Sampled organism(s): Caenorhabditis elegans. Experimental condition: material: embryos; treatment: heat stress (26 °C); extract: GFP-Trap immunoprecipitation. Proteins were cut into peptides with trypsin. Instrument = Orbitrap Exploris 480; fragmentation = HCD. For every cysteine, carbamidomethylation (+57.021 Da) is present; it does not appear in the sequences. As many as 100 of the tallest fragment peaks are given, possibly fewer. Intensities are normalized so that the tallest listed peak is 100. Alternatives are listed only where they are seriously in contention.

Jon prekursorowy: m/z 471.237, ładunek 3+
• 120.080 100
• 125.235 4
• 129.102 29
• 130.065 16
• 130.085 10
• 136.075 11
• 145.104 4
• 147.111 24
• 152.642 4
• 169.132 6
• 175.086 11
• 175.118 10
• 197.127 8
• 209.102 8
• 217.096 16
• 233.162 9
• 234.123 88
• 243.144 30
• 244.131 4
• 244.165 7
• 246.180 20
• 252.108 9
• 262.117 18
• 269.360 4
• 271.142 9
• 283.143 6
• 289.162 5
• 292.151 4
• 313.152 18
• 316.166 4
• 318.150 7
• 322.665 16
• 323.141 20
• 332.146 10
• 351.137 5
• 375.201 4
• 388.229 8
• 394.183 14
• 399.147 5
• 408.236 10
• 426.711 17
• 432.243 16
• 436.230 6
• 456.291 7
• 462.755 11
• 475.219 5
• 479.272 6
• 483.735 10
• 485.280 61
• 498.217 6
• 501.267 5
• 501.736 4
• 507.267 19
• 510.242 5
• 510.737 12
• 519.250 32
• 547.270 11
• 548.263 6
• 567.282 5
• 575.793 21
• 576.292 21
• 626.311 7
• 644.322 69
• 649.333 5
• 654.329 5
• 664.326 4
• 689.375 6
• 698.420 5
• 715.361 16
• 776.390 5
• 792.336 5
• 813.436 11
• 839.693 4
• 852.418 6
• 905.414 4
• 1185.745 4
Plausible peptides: {"NFIANHAPN[Deamidated]GEVK": "99%"}
Theoretical neutral mass: 1410.6892 Da
Explained intensity: 55%
Cleavages seen: 11 of 12
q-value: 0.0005
Protein: Anaphase-promoting complex subunit 2 (apc-2, P34514)
Location: 665-677
Organism: Caenorhabditis elegans
Stretches of unproven order: G10-E11
Identified fragments: imm. F (120.08), y_1-H2O (129.10), y_1-NH3 (130.09), y_1 (147.11), int. HA (209.10), a_2 (234.12), y_2 (246.18), int. NH (252.11), b_2 (262.12), y_6^2 (322.67), b_3 (375.20), int. ANHA (394.18), int. PN[Deamidated]GE (399.15), y_8^2 (426.71), y_4 (432.24), int. IANH (436.23), y_9-NH3^2 (475.22), y_9^2 (483.74), int. PN[Deamidated]GEV (498.22), y_5 (547.27), y_11-NH3^2 (567.28), y_11^2 (575.79), y_11^2+i (576.29), y_6-H2O (626.31), y_6 (644.32), y_12^2 (649.33), y_7 (715.36), y_8 (852.42)